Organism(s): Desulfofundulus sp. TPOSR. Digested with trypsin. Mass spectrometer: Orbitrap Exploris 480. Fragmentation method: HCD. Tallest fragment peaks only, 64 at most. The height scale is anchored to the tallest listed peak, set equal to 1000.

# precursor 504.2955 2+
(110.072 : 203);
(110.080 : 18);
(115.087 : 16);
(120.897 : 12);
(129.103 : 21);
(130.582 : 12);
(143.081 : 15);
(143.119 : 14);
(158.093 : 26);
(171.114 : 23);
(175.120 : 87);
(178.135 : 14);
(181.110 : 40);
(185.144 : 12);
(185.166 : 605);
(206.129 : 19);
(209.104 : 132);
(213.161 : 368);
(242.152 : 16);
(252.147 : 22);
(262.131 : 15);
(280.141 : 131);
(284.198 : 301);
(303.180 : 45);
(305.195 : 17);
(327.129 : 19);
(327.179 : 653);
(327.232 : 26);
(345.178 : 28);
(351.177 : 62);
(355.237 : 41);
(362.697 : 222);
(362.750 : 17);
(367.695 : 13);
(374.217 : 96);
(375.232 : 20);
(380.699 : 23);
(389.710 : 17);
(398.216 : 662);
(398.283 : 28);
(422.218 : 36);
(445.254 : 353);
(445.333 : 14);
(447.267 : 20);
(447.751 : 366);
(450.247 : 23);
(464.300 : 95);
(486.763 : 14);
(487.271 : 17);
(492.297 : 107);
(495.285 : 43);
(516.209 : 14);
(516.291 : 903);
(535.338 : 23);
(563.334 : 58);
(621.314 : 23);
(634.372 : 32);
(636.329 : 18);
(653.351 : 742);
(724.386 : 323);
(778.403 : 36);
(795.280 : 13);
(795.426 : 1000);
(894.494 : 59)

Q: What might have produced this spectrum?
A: LVAAHAAAGAR (confidence 0.99)

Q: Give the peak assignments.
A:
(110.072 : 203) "immonium H";
(110.080 : 18) "unassigned";
(115.087 : 16) "int AA-CO";
(120.897 : 12) "unassigned";
(129.103 : 21) "unassigned";
(130.582 : 12) "unassigned";
(143.081 : 15) "int AA";
(143.119 : 14) "int VA-CO";
(158.093 : 26) "y_1-NH3";
(171.114 : 23) "int VA";
(175.120 : 87) "y_1";
(178.135 : 14) "unassigned";
(181.110 : 40) "int AH-CO";
(185.144 : 12) "unassigned";
(185.166 : 605) "a_2";
(206.129 : 19) "unassigned";
(209.104 : 132) "int AH";
(213.161 : 368) "b_2";
(242.152 : 16) "int VAA";
(252.147 : 22) "unassigned";
(262.131 : 15) "unassigned";
(280.141 : 131) "int AAH";
(284.198 : 301) "b_3";
(303.180 : 45) "y_3";
(305.195 : 17) "unassigned";
(327.129 : 19) "unassigned";
(327.179 : 653) "y_7++";
(327.232 : 26) "unassigned";
(345.178 : 28) "unassigned";
(351.177 : 62) "int AAHA";
(355.237 : 41) "b_4";
(362.697 : 222) "y_8++";
(362.750 : 17) "unassigned";
(367.695 : 13) "unassigned";
(374.217 : 96) "y_4";
(375.232 : 20) "unassigned";
(380.699 : 23) "unassigned";
(389.710 : 17) "unassigned";
(398.216 : 662) "y_9++";
(398.283 : 28) "unassigned";
(422.218 : 36) "unassigned";
(445.254 : 353) "y_5";
(445.333 : 14) "unassigned";
(447.267 : 20) "unassigned";
(447.751 : 366) "y_10++";
(450.247 : 23) "unassigned";
(464.300 : 95) "a_5";
(486.763 : 14) "unassigned";
(487.271 : 17) "unassigned";
(492.297 : 107) "b_5";
(495.285 : 43) "precursor-H2O++";
(516.209 : 14) "unassigned";
(516.291 : 903) "y_6";
(535.338 : 23) "a_6";
(563.334 : 58) "b_6";
(621.314 : 23) "unassigned";
(634.372 : 32) "b_7";
(636.329 : 18) "y_7-NH3";
(653.351 : 742) "y_7";
(724.386 : 323) "y_8";
(778.403 : 36) "y_9-NH3";
(795.280 : 13) "unassigned";
(795.426 : 1000) "y_9";
(894.494 : 59) "y_10"